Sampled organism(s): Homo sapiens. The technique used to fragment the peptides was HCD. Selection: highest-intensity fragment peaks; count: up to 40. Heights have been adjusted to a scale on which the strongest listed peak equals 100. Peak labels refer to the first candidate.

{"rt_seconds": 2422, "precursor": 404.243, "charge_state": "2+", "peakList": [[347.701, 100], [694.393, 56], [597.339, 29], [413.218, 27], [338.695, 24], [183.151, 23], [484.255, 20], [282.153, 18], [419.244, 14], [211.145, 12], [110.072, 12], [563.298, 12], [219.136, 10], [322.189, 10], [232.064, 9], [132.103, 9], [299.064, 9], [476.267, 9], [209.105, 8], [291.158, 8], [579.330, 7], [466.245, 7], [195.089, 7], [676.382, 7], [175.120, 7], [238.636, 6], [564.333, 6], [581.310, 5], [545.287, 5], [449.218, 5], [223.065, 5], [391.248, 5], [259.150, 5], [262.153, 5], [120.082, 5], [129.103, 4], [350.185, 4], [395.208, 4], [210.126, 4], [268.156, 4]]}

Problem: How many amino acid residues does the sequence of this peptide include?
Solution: Peptide length = 8 residues.

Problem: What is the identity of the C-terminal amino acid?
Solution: Residue: leucine or isoleucine (L/I).

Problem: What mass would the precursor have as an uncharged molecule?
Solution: 806.471 Da. Working: subtract the proton mass 1.00728 from the m/z, then multiply by 2.

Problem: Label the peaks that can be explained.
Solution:
110.072: immonium H
132.103: y1
183.151: a2
195.089: internal HG
209.105: internal AH
211.145: b2
219.136: y2
322.189: internal LAH
338.695: b7^2+
347.701: y7^2+
395.208: y4-H2O
413.218: y4
419.244: internal PLAH
466.245: y5-H2O
476.267: internal PLAHG
484.255: y5
563.298: internal PLAHGS
579.330: y6-H2O
597.339: y6
676.382: b7
694.393: y7

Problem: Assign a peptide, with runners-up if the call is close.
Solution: LPLAHGSL [0.99]